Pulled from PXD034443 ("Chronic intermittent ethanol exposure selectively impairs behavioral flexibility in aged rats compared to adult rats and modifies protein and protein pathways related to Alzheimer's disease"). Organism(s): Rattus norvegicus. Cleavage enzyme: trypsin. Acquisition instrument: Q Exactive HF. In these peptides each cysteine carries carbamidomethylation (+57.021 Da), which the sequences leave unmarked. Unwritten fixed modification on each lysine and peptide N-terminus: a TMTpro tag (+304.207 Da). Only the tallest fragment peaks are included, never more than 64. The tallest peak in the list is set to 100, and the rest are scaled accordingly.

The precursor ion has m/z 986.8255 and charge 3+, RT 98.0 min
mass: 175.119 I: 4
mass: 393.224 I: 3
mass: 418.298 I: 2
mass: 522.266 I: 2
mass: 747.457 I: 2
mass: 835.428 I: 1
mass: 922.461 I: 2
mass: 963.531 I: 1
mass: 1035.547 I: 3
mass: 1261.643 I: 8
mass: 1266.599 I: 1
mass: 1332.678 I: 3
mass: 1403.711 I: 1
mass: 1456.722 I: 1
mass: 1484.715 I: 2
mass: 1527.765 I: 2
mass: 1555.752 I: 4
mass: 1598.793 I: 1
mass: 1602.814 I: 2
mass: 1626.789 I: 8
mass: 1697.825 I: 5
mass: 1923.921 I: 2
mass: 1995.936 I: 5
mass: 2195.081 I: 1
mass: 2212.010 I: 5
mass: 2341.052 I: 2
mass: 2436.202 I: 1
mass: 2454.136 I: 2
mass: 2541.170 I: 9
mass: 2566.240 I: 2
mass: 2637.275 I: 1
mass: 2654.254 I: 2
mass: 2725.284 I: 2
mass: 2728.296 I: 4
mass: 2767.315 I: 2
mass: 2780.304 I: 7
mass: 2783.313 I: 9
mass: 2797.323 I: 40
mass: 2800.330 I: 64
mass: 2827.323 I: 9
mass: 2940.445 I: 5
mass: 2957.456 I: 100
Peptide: LSLESEGANEGAAAAPELSALEEAFR + a sodium ion in place of a proton (+21.982 Da) (site open)
Assignment confidence: fairly high, 90%
Runners-up: none close
Protein: Tubulin polymerization-promoting protein (Tppp, D3ZQL7) | Residues: 30-55 | Protein's organism: Rattus norvegicus
Annotation: {"175.119": "y1+", "393.224": "y3+", "418.298": "b1+", "522.266": "y4+", "747.457": "b4+", "835.428": "y7+", "922.461": "y8+", "963.531": "b6+", "1035.547": "y9+", "1261.643": "y11+", "1332.678": "y12+", "1403.711": "y13+", "1456.722": "a12+", "1484.715": "b12+", "1527.765": "y15-H2O+", "1555.752": "b13+", "1598.793": "a14+", "1602.814": "y16+", "1626.789": "b14+", "1697.825": "b15+", "1923.921": "b17+", "1995.936": "y20+", "2195.081": "b20+", "2212.010": "y22+", "2341.052": "y23+", "2454.136": "y24+", "2541.170": "y25+", "2566.240": "b23+", "2637.275": "b24+", "2767.315": "b25-NH3+"}